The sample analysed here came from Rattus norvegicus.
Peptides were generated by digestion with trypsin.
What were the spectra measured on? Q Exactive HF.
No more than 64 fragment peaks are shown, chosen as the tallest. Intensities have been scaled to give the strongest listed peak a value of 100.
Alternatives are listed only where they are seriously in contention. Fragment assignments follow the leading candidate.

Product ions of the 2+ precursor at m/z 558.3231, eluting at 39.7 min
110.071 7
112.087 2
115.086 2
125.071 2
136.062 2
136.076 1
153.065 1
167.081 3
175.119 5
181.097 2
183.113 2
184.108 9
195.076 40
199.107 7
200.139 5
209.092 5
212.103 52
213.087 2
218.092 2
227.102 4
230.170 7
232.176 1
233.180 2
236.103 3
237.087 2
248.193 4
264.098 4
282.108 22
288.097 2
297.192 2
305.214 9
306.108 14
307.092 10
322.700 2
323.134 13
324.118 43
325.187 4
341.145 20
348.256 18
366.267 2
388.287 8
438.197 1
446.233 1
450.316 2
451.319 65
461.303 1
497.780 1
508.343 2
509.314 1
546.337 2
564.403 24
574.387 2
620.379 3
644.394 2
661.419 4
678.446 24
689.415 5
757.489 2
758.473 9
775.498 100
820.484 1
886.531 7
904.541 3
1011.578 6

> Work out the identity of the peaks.
451.319 -> y1 +K[+304.2071] | 564.403 -> y2 +I | 678.446 -> y3 +N | 775.498 -> y4 +P | 904.541 -> y5 +E | 212.103 -> b2 +NP | 341.145 -> b3 +E | 438.197 -> b4 +P | 661.419 -> y3-NH3 | 757.489 -> y4-H2O | 758.473 -> y4-NH3 | 886.531 -> y5-H2O | 195.076 -> b2-NH3 | 323.134 -> b3-H2O | 324.118 -> b3-NH3 | 184.108 -> a2 | 199.107 -> internal PE-CO | 209.092 -> internal PE-H2O | 227.102 -> internal PE | 325.187 -> internal PNI | 305.214 -> tag ion

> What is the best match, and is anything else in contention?
#1 NPEPNIK[+304.2071] 98%

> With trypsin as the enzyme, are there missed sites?
None were missed.